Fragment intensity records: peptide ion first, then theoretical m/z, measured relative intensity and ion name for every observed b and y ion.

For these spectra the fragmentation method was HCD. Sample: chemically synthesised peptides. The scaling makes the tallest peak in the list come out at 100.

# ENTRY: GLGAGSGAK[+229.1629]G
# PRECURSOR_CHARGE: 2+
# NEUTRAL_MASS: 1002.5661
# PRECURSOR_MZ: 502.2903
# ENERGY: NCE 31
# Ion m/z|Abund [%]|assignment
171.113|14|b2
228.134|44|b3
299.171|18|b4
324.698|5|y5++
353.208|7|y6++
356.193|7|b5
388.727|7|y7++
417.238|20|y8++
433.297|40|y2
443.225|6|b6
464.774|7|b9++
473.780|3|y9++
504.334|25|y3
561.356|77|y4
648.388|39|y5
705.409|100|y6
776.446|11|y7
833.468|25|y8

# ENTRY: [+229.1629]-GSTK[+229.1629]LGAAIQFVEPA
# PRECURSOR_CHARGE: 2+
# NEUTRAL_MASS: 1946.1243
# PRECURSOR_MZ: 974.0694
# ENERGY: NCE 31
# Ion m/z|Abund [%]|assignment
187.108|45|y2
316.150|4|y3
374.224|1|b2
537.340|8|b7++
572.858|24|b8++
629.400|33|b9++
693.429|99|b10++
766.964|95|b11++
816.498|65|b12++
832.529|3|b4
881.019|100|b13++
929.546|2|b14++
945.613|3|b5
1002.635|1|b6
1073.672|3|b7
1144.709|5|b8
1257.793|6|b9
1385.852|4|b10
1532.920|2|b11
1631.989|2|b12
1761.031|2|b13

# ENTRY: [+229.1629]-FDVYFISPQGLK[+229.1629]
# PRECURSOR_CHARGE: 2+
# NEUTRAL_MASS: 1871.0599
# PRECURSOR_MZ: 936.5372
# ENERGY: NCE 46
# Ion m/z|Abund [%]|assignment
376.276|16|y1
377.239|11|b1
489.360|4|y2
492.266|100|b2
546.381|9|y3
591.334|30|b3
674.440|2|y4
754.397|26|b4
771.493|7|y5
858.525|3|y6
901.466|9|b5
1014.550|1|b6

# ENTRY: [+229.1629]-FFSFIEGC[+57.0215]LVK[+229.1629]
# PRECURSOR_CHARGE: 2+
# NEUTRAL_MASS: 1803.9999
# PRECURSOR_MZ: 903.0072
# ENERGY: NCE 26
# Ion m/z|Abund [%]|assignment
376.276|100|y1
377.239|53|b1
475.344|28|y2
524.307|43|b2
588.428|15|y3
611.339|28|b3
748.459|12|y4
758.407|34|b4
805.480|69|y5
871.492|47|b5
934.523|57|y6
1000.534|52|b6
1047.607|30|y7
1057.556|9|b7
1194.675|15|y8
1217.586|10|b8
1281.707|26|y9
1330.670|20|b9
1428.776|27|y10
1429.739|52|b10

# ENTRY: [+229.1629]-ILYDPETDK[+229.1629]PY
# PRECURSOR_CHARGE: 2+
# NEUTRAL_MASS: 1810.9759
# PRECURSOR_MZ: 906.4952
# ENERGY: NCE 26
# Ion m/z|Abund [%]|assignment
279.134|2|y2
343.254|16|b1
456.338|14|b2
619.402|11|b3
636.392|41|y3
734.429|100|b4
767.432|54|b9++
815.958|7|b10++
852.466|5|y5
960.524|4|b6
1061.572|2|b7
1078.562|100|y7
1176.599|38|b8
1193.589|13|y8
1356.652|13|y9
1469.736|19|y10

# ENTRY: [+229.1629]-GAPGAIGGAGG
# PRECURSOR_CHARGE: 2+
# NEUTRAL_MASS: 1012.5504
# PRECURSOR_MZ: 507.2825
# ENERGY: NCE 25
# Ion m/z|Abund [%]|assignment
133.061|14|y2
204.098|16|y3
261.119|9|y4
318.141|26|y5
358.229|11|b2
431.225|9|y6
512.303|7|b4
583.340|100|b5
656.336|4|y9
696.424|58|b6
753.446|23|b7
810.467|35|b8
881.504|5|b9